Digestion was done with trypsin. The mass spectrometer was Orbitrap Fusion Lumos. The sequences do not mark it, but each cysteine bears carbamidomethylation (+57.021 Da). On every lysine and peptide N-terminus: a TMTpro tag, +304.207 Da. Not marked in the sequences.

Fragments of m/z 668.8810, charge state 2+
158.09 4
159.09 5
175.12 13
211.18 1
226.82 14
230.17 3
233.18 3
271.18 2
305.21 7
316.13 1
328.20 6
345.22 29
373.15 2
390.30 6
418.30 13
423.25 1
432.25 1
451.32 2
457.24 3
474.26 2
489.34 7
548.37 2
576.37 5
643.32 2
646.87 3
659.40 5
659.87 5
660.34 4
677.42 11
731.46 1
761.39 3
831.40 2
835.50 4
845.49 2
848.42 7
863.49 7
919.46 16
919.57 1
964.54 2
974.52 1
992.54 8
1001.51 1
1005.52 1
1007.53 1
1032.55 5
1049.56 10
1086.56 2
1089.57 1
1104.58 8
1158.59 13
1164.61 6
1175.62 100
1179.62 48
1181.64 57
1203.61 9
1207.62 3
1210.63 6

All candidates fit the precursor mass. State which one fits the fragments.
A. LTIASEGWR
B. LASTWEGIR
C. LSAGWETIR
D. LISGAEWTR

The answer is B, LASTWEGIR.

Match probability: 99%
Peaks accounted for:
ion	m/z
y1-NH3	158.09
imm W	159.09
y1	175.12
y2-NH3	271.18
tag ion	305.21
y3-NH3	328.20
y3	345.22
WEG internal	373.15
a1	390.30
b1	418.30
y4-NH3	457.24
y4	474.26
b2	489.34
a3	548.37
b3	576.37
y5-NH3	643.32
b4-H2O	659.40
precursor-H2O^2	659.87
y5	660.34
b4	677.42
y6	761.39
y7-NH3	831.40
a5	835.50
b5-H2O	845.49
y7	848.42
b5	863.49
y8	919.46
a6	964.54
b6-H2O	974.52
b6	992.54
b7	1049.56